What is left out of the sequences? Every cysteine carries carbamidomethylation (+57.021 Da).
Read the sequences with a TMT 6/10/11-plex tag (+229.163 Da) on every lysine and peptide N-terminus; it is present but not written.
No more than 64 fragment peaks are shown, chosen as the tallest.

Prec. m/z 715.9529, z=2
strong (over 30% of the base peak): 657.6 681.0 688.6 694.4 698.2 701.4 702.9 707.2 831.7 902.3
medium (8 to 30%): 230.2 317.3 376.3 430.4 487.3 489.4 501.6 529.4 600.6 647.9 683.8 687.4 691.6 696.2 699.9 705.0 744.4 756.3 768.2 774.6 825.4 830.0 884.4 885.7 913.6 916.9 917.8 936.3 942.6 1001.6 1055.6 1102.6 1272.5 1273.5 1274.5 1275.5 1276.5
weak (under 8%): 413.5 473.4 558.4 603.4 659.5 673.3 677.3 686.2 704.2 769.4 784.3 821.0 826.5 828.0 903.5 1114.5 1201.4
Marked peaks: 376.3 (y1), 489.4 (y2), 657.6 (y4), 744.4 (y5), 831.7 (y6), 902.3 (y7), 1001.6 (y8), 317.3 (b1), 430.4 (b2), 529.4 (b3), 600.6 (b4), 687.4 (b5), 774.6 (b6), 942.6 (b8), 1055.6 (b9), 885.7 (y7-NH3), 659.5 (a5), 501.6 (y8++ or a3), 707.2 (p-H2O++), 903.5 (y7 iso1)
Hits: {"SLVASSPALK": 0.99}
Modifications: only the fixed ones
Calculated monoisotopic mass: 1429.8910 Da
Explained intensity: 35%
Protein: HEAT repeat-containing protein 5A (HEATR5A, Q86XA9)
Location: 1991-2000
Taxon: Homo sapiens

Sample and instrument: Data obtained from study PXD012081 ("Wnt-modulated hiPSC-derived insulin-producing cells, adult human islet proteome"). The material is from Homo sapiens. Digested with trypsin. Instrument used: Orbitrap Fusion. Fragmentation used: CID. The fragment scans are low resolution (about ±0.5 m/z).